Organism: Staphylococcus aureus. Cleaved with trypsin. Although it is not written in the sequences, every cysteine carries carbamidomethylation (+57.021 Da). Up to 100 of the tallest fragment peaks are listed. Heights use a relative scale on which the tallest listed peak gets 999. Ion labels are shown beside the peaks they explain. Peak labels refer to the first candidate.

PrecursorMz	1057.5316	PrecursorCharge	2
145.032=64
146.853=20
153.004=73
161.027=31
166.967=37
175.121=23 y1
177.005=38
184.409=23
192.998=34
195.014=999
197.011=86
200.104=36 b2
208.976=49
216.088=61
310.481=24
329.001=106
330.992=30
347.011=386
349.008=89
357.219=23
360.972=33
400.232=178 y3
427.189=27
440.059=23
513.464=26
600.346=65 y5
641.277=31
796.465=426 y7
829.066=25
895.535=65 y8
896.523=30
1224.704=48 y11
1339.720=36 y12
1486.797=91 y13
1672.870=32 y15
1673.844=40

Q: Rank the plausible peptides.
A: AQQNGEFDSEIVPVSIPQR
ID confidence: confident
Alternatives: n/a

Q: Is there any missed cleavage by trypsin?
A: There are none.